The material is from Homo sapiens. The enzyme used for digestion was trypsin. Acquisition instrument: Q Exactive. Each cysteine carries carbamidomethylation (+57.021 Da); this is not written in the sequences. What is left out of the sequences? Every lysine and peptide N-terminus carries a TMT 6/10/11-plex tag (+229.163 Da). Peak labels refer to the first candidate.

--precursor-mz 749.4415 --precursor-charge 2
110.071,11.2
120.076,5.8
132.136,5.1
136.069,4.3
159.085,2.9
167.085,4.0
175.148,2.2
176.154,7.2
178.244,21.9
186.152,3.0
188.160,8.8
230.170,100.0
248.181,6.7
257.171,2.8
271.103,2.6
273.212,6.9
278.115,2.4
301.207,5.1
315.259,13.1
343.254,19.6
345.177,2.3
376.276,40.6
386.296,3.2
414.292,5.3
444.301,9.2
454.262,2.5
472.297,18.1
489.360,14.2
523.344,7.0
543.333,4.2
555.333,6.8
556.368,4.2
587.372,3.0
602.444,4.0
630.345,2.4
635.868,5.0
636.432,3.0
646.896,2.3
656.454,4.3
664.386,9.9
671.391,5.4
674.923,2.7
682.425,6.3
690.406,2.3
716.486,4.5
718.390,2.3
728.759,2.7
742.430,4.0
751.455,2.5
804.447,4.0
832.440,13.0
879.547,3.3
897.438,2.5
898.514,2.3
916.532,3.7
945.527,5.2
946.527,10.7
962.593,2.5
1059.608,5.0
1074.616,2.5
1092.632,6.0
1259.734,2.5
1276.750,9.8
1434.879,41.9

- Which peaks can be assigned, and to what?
  y1 +K = 376.276, y2 +L = 489.360, y3 +I = 602.444, y4 +N = 716.486, y5 +Y = 879.547, b1 +L = 343.254, b2 +E = 472.297, y6-64 = 962.593, b3-64 = 555.333, b5-64 = 832.440, b6-64 = 945.527, a1 = 315.259, a2 = 444.301, whole tag = 230.170

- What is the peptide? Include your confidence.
  LEM[Oxidation]YNILK, probability 99%

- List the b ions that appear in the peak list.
  b1 and b2.

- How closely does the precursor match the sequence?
  The computed m/z is 749.4412; the error is therefore +0.4 ppm.

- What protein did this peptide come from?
  Threonine--tRNA ligase 1, cytoplasmic (TARS1, P26639), residues 58 to 65.